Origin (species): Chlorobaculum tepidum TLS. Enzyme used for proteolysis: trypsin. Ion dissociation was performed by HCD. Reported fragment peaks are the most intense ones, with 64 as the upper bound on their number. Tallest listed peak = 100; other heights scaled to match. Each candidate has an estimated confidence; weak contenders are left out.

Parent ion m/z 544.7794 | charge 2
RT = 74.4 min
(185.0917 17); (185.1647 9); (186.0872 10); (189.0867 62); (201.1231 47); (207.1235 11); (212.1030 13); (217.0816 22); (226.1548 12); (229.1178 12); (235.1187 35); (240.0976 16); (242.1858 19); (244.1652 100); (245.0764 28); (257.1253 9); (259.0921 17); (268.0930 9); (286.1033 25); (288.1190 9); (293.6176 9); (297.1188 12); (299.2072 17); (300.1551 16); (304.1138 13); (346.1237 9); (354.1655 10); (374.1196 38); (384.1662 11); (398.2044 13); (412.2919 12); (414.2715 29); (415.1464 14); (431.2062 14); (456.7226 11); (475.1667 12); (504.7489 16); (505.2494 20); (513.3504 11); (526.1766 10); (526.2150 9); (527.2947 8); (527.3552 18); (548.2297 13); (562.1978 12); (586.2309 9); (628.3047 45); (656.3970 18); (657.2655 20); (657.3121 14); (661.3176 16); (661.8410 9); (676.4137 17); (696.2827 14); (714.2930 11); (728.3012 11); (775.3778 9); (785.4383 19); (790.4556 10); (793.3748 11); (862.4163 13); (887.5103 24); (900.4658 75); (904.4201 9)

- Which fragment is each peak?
  244.1652,y_2 +KP
414.2715,y_4 +GL
527.3552,y_5 +I
656.3970,y_6 +E
785.4383,y_7 +E
900.4658,y_8 +D
189.0867,b_2 +ST
304.1138,b_3 +D
562.1978,b_5 +EE
226.1548,y_2-H2O
286.1033,b_3-H2O
415.1464,b_4-H2O
657.2655,b_6-H2O
714.2930,b_7-H2O
299.2072,GLK internal
300.1551,EIG internal
346.1237,TDE internal
374.1196,DEE internal
412.2919,IGLK internal
475.1667,TDEE internal

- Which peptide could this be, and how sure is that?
  STDEEIGLKP
ID confidence: 99%
Other possibilities: n/a

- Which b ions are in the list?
  b2, b3 and b5.

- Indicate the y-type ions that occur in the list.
  y2, y4, y5, y6, y7 and y8.

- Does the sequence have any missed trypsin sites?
  None.